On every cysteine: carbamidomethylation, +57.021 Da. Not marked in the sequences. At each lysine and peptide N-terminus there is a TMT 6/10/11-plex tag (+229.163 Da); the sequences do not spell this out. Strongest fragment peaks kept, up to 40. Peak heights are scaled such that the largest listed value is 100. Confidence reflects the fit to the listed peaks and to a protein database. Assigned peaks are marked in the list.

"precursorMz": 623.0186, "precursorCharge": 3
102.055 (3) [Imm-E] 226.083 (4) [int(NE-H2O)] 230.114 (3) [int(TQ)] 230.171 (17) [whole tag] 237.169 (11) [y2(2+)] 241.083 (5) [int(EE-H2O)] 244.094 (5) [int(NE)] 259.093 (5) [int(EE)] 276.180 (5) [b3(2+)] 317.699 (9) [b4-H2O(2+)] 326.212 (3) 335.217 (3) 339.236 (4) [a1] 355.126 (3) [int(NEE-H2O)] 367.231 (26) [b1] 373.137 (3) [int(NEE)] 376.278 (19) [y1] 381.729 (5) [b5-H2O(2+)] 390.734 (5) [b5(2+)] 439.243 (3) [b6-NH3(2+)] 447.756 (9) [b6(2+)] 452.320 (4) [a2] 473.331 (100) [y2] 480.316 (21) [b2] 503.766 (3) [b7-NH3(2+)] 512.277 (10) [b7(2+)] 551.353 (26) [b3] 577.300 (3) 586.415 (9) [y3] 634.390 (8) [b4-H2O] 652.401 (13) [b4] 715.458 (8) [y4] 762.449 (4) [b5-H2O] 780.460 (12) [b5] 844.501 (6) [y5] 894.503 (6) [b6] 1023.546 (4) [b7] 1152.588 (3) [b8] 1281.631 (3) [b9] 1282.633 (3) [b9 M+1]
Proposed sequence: HIATQNEEELPK [0.99]
PTMs: only the fixed ones | Molecular formula: C76[13C]8H137N19[15N]2O26 | Share of listed intensity explained: 98% | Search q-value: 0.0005 | Protein: SnoaL-like domain-containing protein (Dhaf_1132, B8FZW8) | Location: 13-24 | Species: Desulfitobacterium hafniense | Observed mass: 1866.034 Da | Peptide ends: one end was not made by the enzyme

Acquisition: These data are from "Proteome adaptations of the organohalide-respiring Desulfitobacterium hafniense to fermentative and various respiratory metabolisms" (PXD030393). Sample organism: Desulfitobacterium hafniense DCB-2. Sample details: strain: DCB-2; material: cells; extract: OFF-Gel peptide fraction; fraction: 03. The proteins had been digested by trypsin. Note that the data were acquired on Orbitrap Fusion Lumos with HCD fragmentation.